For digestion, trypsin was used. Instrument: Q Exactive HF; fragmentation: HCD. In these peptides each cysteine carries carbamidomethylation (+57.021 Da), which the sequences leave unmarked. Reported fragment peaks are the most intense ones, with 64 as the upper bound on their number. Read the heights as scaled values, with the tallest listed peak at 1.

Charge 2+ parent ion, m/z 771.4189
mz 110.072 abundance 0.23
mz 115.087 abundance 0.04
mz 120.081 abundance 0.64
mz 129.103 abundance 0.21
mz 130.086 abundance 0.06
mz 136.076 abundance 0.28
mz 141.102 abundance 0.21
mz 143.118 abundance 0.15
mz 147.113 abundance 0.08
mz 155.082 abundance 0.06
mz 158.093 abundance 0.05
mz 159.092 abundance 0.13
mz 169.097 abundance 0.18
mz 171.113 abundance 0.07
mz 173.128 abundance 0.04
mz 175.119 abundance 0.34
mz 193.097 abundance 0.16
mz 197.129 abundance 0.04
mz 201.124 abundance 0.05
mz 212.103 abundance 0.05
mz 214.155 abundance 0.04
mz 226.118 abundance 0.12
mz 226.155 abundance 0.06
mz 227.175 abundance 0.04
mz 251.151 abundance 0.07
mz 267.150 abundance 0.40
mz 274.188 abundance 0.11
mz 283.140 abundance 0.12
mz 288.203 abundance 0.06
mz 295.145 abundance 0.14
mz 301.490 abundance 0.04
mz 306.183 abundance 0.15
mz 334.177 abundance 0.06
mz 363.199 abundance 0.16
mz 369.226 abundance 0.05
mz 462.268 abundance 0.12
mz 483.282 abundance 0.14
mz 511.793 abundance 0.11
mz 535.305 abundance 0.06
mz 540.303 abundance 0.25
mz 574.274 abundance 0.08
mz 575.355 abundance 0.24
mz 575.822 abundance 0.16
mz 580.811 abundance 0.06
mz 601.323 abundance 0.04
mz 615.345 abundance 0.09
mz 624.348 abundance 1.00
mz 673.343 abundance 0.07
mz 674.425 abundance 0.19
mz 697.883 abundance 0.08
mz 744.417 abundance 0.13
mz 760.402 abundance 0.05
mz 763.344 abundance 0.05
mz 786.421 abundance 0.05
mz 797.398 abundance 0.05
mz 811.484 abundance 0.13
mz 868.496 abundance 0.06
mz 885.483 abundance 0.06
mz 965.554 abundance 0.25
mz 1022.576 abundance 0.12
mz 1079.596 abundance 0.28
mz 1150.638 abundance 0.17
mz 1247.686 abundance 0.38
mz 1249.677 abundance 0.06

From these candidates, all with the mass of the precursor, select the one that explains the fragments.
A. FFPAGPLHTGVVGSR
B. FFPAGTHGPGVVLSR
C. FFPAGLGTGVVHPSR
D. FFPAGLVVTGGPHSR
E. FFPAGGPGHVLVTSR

E.

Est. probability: 0.99
Peak identities:
Imm-H: 110.072
Imm-F: 120.081
internal PA-CO: 141.102
internal GP: 155.082
y1-NH3+: 158.093
internal PA: 169.097
internal VT-CO: 173.128
y1+: 175.119
internal VT: 201.124
internal GGP: 212.103
internal PAG: 226.118
a2+: 267.150
internal PAGG: 283.140
b2+: 295.145
y3+: 363.199
y4+: 462.268
y9++: 483.282
y10++: 511.793
y11++: 540.303
y5+: 575.355
y12++: 575.822
y13-H2O++: 615.345
y13++: 624.348
y6+: 674.425
y14++: 697.883
y7+: 811.484
y8+: 868.496
y9+: 965.554
y10+: 1022.576
y11+: 1079.596
y12+: 1150.638
y13+: 1247.686